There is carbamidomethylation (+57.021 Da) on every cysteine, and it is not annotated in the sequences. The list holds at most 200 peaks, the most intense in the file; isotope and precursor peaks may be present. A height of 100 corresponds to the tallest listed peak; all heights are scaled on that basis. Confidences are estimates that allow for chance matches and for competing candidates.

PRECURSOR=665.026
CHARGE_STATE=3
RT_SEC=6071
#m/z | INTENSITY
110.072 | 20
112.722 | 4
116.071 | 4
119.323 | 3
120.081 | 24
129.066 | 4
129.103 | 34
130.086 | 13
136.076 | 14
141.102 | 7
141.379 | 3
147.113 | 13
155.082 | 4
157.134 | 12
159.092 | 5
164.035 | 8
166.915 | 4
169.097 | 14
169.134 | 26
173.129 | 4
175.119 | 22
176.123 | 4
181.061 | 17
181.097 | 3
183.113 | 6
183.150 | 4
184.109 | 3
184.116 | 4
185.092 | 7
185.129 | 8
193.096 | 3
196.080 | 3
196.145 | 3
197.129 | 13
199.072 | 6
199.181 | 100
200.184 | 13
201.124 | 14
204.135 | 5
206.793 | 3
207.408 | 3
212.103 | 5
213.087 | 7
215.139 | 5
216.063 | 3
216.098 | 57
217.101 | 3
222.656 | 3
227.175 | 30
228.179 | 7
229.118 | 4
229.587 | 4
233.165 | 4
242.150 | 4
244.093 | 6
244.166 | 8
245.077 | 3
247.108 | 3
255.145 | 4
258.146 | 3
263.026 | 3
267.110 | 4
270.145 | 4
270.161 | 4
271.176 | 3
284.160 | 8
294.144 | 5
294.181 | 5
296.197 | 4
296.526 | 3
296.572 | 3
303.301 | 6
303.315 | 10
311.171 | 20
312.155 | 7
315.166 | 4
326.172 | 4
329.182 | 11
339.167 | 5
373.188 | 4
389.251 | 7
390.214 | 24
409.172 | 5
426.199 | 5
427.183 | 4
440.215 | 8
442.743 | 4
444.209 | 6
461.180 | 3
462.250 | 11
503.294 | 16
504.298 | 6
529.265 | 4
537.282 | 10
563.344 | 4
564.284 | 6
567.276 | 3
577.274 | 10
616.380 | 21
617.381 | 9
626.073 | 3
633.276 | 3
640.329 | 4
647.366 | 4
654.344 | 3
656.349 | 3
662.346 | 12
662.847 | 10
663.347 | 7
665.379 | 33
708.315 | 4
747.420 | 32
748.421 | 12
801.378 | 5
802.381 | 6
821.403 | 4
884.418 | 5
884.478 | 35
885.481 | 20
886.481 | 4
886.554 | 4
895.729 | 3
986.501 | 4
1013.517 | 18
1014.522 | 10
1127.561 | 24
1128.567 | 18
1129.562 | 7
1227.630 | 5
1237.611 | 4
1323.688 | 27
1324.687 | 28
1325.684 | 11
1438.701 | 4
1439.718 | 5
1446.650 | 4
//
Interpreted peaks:
- y1 +R, 175.119
- y3 +TI, 389.251
- y4 +N, 503.294
- y5 +L, 616.380
- y6 +M, 747.420
- y7 +H, 884.478
- y7^2+, 442.743
- y8 +E, 1013.517
- y9 +N, 1127.561
- y9^2+, 564.284
- y11 +PV, 1323.688
- y11^2+, 662.346
- y12 +D, 1438.701
- b2 +II, 227.175
- y2-NH3, 271.176
- b3-H2O, 296.197
- a2, 199.181
- int. PVN, 311.171
- int. DPV, 312.155
- int. LDP, 326.172
- int. ISQ, 329.182
- int. DPVN, 426.199
- int. PVNE, 440.215
- int. SQLD, 444.209
- int. PVNEH, 577.274
- int. PVNEHM, 708.315
- imm(H), 110.072
- y1 iso1, 176.123
- a2 iso1, 200.184
- b2 iso1, 228.179
- y4 iso1, 504.298
- y5 iso1, 617.381
- y11^2+ iso1, 662.847
- y11^2+ iso2, 663.347
- y6 iso1, 748.421
- y7 iso1, 885.481
- y7 iso2, 886.481
- y8 iso1, 1014.522
- y9 iso1, 1128.567
- y9 iso2, 1129.562
- y11 iso1, 1324.687
- y11 iso2, 1325.684
Peptide call: IISQLDPVNEHMLNTIR
Confidence in the match: 0.99
Elemental formula: C86H145N25O27S | Intensity explained: 48% | Bond coverage: 11 of 16 | Organism: Mus musculus | Stretches of unproven order: S3-L5, P7-V8, T15-I16

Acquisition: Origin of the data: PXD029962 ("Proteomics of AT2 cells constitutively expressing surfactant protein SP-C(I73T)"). Material from Mus musculus was analysed. Sample details: strain: C57BL/6J; material: isolated lung alveolar type 2 cells; genotype: Sftpc I73T knock-in with Emc3 deletion in AT2 cells (I73T/CreERT;Emc3 flox/flox). Digestion of the proteins employed trypsin. MS2 spectra: HCD, acquired on Q Exactive HF.